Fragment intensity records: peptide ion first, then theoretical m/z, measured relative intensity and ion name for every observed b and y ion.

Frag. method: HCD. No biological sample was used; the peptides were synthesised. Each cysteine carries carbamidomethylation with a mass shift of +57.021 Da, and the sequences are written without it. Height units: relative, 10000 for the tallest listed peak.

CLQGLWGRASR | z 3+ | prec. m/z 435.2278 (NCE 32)
175.119 <3074> = y1,
262.151 <351> = y2,
273.659 <381> = y5^2,
274.122 <927> = b2,
333.188 <388> = y3,
366.699 <1008> = y6^2,
402.181 <179> = b3,
423.241 <695> = y7^2,
451.751 <6030> = y8^2,
515.781 <10000> = y9^2,
546.311 <295> = y5,
572.323 <2317> = y10^2,
732.390 <150> = y6,
815.387 <214> = b7

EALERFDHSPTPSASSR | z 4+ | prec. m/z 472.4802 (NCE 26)
175.095 <610> = y3^2,
175.119 <1040> = y1,
201.087 <577> = b2,
210.614 <441> = y4^2,
262.151 <1753> = y2,
302.656 <6885> = y6^2,
349.183 <10000> = y3,
401.706 <347> = y8^2,
420.220 <8896> = y4,
443.214 <651> = b4,
499.738 <587> = b8^2,
507.252 <7769> = y5,
525.250 <1188> = y14^3,
543.254 <1774> = b9^2,
562.945 <615> = y15^3,
591.781 <703> = b10^2,
604.305 <6284> = y6,
642.304 <4224> = b11^2,
734.347 <466> = b13^2,
802.405 <387> = y8,
861.410 <497> = b7,
998.469 <287> = b8,
1085.501 <493> = b9

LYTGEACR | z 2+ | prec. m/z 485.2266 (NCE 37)
175.119 <1414> = y1,
277.155 <1000> = b2,
335.150 <391> = y2,
378.202 <72> = b3,
406.187 <2544> = y3,
535.229 <880> = y4,
592.251 <3918> = y5,
693.298 <10000> = y6,
856.362 <1914> = y7

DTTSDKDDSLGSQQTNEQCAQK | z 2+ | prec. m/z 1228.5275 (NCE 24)
275.171 <2922> = y2,
346.208 <2434> = y3,
506.239 <4053> = y4,
634.298 <4111> = y5,
648.284 <1820> = b6,
763.310 <5293> = b7,
877.383 <2830> = y7,
878.337 <7764> = b8,
968.937 <10000> = y17^2,
978.431 <4822> = y8,
1078.453 <3855> = b10,
1106.490 <2773> = y9,
1120.490 <3926> = y20^2,
1155.475 <1943> = b21^2,
1171.014 <9082> = y21^2,
1222.507 <2983> = b12,
1234.548 <3059> = y10,
1350.566 <2015> = b13,
1378.602 <7271> = y12,
1478.624 <2551> = b14,
1578.718 <6216> = y14,
1693.715 <3438> = b16,
1693.745 <3438> = y15,
1808.772 <1704> = y16

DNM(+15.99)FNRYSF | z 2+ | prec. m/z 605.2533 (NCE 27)
166.086 <8774> = y1,
230.077 <4270> = b2,
253.118 <7568> = y2,
377.113 <6021> = b3,
397.666 <1584> = b6^2,
416.182 <1094> = y3,
479.198 <480> = b7^2,
490.718 <3296> = y7^2,
522.714 <1796> = b8^2,
524.181 <449> = b4,
547.740 <735> = y8^2,
572.283 <2944> = y4,
638.224 <241> = b5,
686.326 <6558> = y5,
794.325 <3044> = b6,
833.394 <10000> = y6,
957.388 <3638> = b7,
980.429 <3503> = y7,
1044.420 <2274> = b8

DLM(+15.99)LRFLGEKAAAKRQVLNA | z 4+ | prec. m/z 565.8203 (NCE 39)
204.098 <4890> = y2,
229.118 <10000> = b2,
323.173 <1617> = b5^2,
376.154 <2522> = b3,
450.275 <470> = y8^2,
485.793 <804> = y9^2,
521.312 <1533> = y10^2,
572.991 <852> = b15^3,
585.359 <1355> = y11^2,
645.339 <2883> = b5,
645.847 <1791> = b11^2,
648.700 <4033> = b17^3,
678.054 <1694> = y18^3,
678.391 <3745> = y13^2,
681.366 <1146> = b12^2,
686.394 <2698> = b18^3,
700.410 <2314> = y6,
724.409 <1340> = b19^3,
792.407 <2866> = b6,
828.505 <1107> = y7,
899.542 <2800> = y8,
905.491 <1270> = b7,
962.513 <865> = b8,
970.579 <1873> = y9,
972.546 <1405> = b17^2,
1041.616 <1420> = y10,
1091.555 <2749> = b9

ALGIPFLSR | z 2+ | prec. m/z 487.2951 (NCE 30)
175.119 <195> = y1,
185.128 <1418> = b2,
242.150 <3315> = b3,
262.151 <75> = y2,
310.182 <884> = y5^2,
355.234 <347> = b4,
366.724 <60> = y6^2,
375.235 <129> = y3,
522.303 <204> = y4,
619.356 <10000> = y5,
732.440 <135> = y6,
789.462 <2571> = y7,
902.546 <20> = y8

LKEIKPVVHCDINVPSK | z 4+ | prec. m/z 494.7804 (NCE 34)
147.113 <2532> = y1,
166.102 <504> = y3^2,
234.145 <2646> = y2,
242.186 <1923> = b2,
306.708 <228> = b5^2,
331.198 <10000> = y3,
371.229 <2534> = b3,
402.234 <211> = b10^3,
430.266 <984> = y4,
440.576 <1581> = b11^3,
455.571 <416> = y12^3,
466.729 <211> = y8^2,
478.271 <107> = b12^3,
484.313 <869> = b4,
516.285 <520> = b13^3,
522.832 <364> = b9^2,
535.258 <999> = y9^2,
544.309 <1299> = y5,
578.978 <129> = y15^3,
584.793 <938> = y10^2,
602.847 <232> = b10^2,
610.670 <163> = b16^3,
621.677 <985> = y16^3,
634.327 <628> = y11^2,
657.393 <768> = y6,
660.361 <3333> = b11^2,
682.853 <2306> = y12^2,
716.903 <1384> = b12^2,
746.901 <406> = y13^2,
772.420 <578> = y7,
773.924 <1600> = b13^2,
823.458 <220> = b14^2,
867.964 <166> = y15^2,
907.598 <257> = b8,
932.451 <1138> = y8,
1044.656 <122> = b9,
1069.510 <489> = y9,
1168.578 <125> = y10,
1364.699 <107> = y12